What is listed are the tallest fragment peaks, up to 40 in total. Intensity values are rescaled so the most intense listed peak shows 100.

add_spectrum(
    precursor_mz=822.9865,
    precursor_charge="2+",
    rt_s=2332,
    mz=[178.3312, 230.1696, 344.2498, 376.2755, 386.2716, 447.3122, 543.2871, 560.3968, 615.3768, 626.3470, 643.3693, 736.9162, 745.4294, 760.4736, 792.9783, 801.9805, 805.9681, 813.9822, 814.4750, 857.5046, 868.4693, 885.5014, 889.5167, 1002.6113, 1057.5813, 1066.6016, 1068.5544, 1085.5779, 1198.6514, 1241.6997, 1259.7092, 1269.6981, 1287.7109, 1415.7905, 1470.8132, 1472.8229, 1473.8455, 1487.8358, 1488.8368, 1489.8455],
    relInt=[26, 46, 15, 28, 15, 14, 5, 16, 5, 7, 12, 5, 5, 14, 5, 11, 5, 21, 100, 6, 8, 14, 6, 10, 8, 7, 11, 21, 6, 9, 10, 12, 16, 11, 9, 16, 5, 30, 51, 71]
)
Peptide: [TMT6plex]-RQELEAELAK[TMT6plex]
Chance of being right: 0.99
PTMs: a TMT 6/10/11-plex tag on the N-terminus and a TMT 6/10/11-plex tag on K10; Error: -1.7 ppm; Explained intensity: 58%; Backbone bonds with an ion: 7 of 9; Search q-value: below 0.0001; Source protein: Plectin (PLEC, Q15149); Protein positions: 1887-1896; Observed mass: 1643.958 Da
Annotated peaks: 814.4750 prec-NH3++, 230.1696 tag ion, 376.2755 y1, 1085.5779 b7, 813.9822 prec-H2O++, 560.3968 y3, 386.2716 b1, 885.5014 b5, 447.3122 y2, 760.4736 y5, 643.3693 b3, 1269.6981 b9, 1068.5544 b7-NH3, 1002.6113 y7, 1259.7092 y9, 1241.6997 y9-H2O, 868.4693 b5-NH3, 1057.5813 a7, 626.3470 b3-NH3, 1198.6514 b8, 857.5046 a5, 889.5167 y6, 543.2871 b7++, 615.3768 a3

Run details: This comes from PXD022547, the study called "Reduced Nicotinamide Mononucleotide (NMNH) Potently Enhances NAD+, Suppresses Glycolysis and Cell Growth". The sample is from Homo sapiens. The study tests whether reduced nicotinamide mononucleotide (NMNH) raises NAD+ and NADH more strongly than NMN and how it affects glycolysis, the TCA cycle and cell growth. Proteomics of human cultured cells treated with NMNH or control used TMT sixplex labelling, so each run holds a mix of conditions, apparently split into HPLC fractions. Proteolysis: trypsin. Instrument used: Orbitrap Fusion Lumos. Fragmentation used: HCD.